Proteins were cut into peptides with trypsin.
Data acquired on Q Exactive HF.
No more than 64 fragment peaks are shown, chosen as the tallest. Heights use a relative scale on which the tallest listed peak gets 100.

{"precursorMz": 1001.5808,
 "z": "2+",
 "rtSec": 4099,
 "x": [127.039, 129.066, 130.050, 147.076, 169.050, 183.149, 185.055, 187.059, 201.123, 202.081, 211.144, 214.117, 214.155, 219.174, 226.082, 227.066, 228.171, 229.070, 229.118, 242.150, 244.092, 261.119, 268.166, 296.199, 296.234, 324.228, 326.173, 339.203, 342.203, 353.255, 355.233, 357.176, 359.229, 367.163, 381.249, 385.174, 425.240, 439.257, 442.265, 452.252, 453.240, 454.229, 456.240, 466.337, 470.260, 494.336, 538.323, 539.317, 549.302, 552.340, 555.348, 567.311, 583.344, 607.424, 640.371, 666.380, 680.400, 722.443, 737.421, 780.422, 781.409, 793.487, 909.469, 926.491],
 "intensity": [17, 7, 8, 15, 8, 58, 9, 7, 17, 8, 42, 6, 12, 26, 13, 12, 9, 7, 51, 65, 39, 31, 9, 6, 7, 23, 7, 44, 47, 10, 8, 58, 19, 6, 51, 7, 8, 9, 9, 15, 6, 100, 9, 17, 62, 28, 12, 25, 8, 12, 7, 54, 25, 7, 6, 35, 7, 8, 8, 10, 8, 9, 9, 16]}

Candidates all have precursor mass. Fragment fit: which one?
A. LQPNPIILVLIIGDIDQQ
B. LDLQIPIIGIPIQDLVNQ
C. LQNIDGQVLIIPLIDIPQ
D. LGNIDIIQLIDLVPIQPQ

LDLQIPIIGIPIQDLVNQ, option B. The b and y ion matches total 4 for A, 9 for B, 2 for C and 1 for D.

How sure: secure
Fragment assignments: 129.07 is y1-18; 130.05 is y1-17; 147.08 is y1; 201.12 is a2; 229.12 is b2; 244.09 is y2-17; 261.12 is y2; 268.17 is internal-GIP; 324.23 is internal-IPI; 339.20 is internal-QIP; 342.20 is b3; 355.23 is internal-LQI; 357.18 is internal-DLQ; 381.25 is internal-PIIG; 442.27 is a4; 452.25 is b4-18; 453.24 is b4-17; 454.23 is internal-PIQD; 456.24 is y4-17; 470.26 is b4; 494.34 is internal-PIIGI; 555.35 is a5; 567.31 is internal-PIQDL; 583.34 is b5; 666.38 is internal-PIQDLV; 680.40 is b6; 793.49 is b7; 909.47 is y8-17; 926.49 is y8